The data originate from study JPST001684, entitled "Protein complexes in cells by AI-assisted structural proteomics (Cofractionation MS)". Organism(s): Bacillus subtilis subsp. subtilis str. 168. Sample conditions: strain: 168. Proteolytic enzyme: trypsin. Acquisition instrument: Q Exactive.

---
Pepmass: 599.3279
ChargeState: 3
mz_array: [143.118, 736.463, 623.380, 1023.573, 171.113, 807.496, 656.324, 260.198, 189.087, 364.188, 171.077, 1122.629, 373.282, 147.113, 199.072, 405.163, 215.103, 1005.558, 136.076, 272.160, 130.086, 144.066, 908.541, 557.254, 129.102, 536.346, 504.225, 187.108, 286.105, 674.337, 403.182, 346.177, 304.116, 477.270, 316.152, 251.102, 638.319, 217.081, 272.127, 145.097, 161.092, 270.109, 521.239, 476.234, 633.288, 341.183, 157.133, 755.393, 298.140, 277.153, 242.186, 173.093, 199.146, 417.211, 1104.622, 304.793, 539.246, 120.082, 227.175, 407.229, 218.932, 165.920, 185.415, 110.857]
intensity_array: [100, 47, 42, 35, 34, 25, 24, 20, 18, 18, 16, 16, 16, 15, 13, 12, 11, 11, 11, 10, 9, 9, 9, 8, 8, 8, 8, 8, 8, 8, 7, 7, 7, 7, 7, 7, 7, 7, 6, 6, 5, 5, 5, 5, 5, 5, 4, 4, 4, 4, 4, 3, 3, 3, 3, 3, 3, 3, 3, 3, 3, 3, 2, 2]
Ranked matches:
1) GLTSTDVVDTALSYLLK [0.99]
Formula: C80H134N18O28
Explained intensity: 87%
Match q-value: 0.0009
Protein: Adenylosuccinate lyase (purB, P12047)
Taxon: Bacillus subtilis
Order taken from the database: G1-L2, S4-V7
Peak identities:
y1 147.113
y2 260.198
y3 373.282
y4 536.346
y5 623.380
y6 736.463
y7 807.496
y8 908.541
y9 1023.573
b2 171.113
b3 272.160
b7 674.337
y1-H2O 129.102
y1-NH3 130.086
y2-H2O 242.186
y9-H2O 1005.558
b4-H2O 341.183
b6-H2O 557.254
b7-H2O 656.324
b8-H2O 755.393
a2 143.118
internal TA-CO 145.097
internal TS-CO 161.092
internal TS-H2O 171.077
internal TA 173.093
internal DV-CO 187.108
internal TS 189.087
internal TD-H2O 199.072
internal VV 199.146
internal DV 215.103
internal TD 217.081
internal LL 227.175
internal SY 251.102
internal YL 277.153
internal STD-H2O 286.105
internal TDV-H2O 298.140
internal STD 304.116
internal TDV 316.152
internal LSY-H2O 346.177
internal LSY 364.188
internal STDV 403.182
internal TSTD 405.163
internal LSYL 477.270
immonium Y 136.076